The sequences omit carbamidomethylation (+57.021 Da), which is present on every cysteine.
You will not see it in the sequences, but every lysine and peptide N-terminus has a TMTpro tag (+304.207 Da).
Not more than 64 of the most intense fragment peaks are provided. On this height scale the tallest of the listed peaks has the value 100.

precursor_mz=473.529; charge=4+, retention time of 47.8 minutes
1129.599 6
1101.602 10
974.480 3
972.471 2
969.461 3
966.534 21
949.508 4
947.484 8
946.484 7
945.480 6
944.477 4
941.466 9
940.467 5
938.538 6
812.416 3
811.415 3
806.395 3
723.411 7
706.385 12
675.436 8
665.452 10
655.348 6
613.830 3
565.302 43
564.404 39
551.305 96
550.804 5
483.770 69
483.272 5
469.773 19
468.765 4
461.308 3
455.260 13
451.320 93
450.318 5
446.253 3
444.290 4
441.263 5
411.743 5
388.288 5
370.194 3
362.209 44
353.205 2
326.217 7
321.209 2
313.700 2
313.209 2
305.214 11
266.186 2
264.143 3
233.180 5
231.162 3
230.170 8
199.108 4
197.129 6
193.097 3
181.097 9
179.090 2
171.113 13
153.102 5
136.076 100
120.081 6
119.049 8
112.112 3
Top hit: RFDVSGYPTLK
Estimated probability: 0.50
Not ruled out: RFDVSGYPTIK (0.50)
Fragment matches, taking the likeliest candidate:
  451.320 y(1)
  564.404 y(2)
  665.452 y(3)
  231.162 b(1)(2+)
  723.411 b(3)
  362.209 b(3)(2+)
  411.743 b(4)(2+)
  455.260 b(5)(2+)
  966.534 b(6)
  483.770 b(6)(2+)
  1129.599 b(7)
  565.302 b(7)(2+)
  613.830 b(8)(2+)
  706.385 b(3)-17
  353.205 b(3)-18(2+)
  446.253 b(5)-18(2+)
  949.508 b(6)-17
  655.348 b(9)-18(2+)
  938.538 a(6)
  1101.602 a(7)
  171.113 PT-28 internal
  181.097 PT-18 internal
  199.108 PT internal
  120.081 imm F
  136.076 imm Y
  305.214 whole tag

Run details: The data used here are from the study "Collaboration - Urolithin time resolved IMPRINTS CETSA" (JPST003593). The specimen is from Homo sapiens. Recorded for this sample: strain: HEK293; material: cells; fraction: 18. For digestion, trypsin was used. MS/MS on Q Exactive, fragmentation by HCD.